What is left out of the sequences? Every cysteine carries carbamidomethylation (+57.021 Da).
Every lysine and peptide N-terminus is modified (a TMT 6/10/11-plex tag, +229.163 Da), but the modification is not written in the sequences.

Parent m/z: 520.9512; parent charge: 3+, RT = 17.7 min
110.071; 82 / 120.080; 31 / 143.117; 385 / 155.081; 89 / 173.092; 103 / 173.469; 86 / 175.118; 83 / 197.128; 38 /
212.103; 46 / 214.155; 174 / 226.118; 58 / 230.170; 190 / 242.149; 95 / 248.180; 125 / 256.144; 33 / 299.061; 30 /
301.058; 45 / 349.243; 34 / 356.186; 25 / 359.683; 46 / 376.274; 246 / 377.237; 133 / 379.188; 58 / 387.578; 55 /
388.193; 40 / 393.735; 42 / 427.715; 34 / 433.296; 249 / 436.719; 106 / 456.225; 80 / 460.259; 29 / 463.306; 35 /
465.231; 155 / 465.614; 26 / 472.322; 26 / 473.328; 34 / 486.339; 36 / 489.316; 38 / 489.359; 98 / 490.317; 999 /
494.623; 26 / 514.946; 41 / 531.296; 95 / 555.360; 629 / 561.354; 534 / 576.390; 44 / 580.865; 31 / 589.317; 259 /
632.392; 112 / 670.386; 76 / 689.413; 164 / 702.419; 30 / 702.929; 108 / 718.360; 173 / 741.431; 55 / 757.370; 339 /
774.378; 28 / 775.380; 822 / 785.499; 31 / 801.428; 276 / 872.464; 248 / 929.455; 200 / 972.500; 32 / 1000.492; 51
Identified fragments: 120.08 [imm F]; 155.08 [int. GP]; 212.10 [int. GPG]; 226.12 [int. PGA]; 230.17 [whole tag]; 349.24 [a1]; 376.27 [y1]; 377.24 [b1]; 393.74 [y7^2]; 433.30 [y2]; 490.32 [y3]; 514.95 [precursor-H2O^3]; 561.35 [y4]; 589.32 [b3]; 632.39 [y5]; 689.41 [y6]; 718.36 [b4]; 757.37 [b5-H2O]; 775.38 [b5]; 929.46 [b7]; 972.50 [a8]; 1000.49 [b8]
Ranked matches:
1. FPDEGPGAAGGK (99%)
PTMs: only the fixed ones
Mass error: -2.0 ppm
Intensity explained: 56%
Backbone bonds with an ion: 10 of 11
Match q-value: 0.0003
Species: Chaetomium thermophilum
Neutral mass: 1559.832 Da

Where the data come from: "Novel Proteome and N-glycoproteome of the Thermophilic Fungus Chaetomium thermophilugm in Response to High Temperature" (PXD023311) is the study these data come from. The analysed material came from Thermochaetoides thermophila. The sample: strain: CGMCC 3.17990; material: mycelium; medium: CCM medium; time: 3 days growth; temperature: 30, 50 and 55 °C mixed in one TMT set; fraction: 12. Digestion protease: trypsin. Fragmentation was carried out by HCD, with Q Exactive Plus as the instrument.